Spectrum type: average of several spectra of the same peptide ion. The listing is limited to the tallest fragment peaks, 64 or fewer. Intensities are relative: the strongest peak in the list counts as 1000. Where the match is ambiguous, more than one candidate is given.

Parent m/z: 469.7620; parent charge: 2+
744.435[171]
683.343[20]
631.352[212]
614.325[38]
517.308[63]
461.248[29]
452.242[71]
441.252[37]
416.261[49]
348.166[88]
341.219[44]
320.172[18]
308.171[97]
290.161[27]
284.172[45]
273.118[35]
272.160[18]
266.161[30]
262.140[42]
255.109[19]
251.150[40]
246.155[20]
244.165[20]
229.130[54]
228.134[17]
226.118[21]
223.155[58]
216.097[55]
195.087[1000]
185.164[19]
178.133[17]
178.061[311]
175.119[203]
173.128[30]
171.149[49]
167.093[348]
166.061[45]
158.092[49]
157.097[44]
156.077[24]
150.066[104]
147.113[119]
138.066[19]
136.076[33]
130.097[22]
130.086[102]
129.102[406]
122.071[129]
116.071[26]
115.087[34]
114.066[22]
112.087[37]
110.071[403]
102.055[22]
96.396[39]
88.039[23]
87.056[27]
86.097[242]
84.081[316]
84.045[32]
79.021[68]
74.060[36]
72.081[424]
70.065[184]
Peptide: GHINTGLAR (99%)
Modified residues: none; Molecular formula: C39H67N15O12; Calculated monoisotopic mass: 937.5094 Da; Explained intensity: 53%; Residues whose order the peaks leave open: G6-L7
Peaks accounted for:
74.060  T immonium
86.097  L/I immonium
87.056  N immonium
110.071  H immonium
112.087  R-17 immonium
158.092  y1-17
167.093  a2
175.119  y1
195.087  b2
216.097  internal-NT
223.155  internal-HI-28
228.134  internal-IN
229.130  y2-17
246.155  y2
251.150  internal-HI
255.109  internal-NTG-18
272.160  internal-TGL
273.118  internal-NTG
290.161  b3-18
308.171  b3
416.261  y4
441.252  y8^2+
461.248  prec-17^2+
517.308  y5
614.325  y6-17
631.352  y6
744.435  y7

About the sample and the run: The biological source of the sample is Escherichia coli. Frag. method: HCD.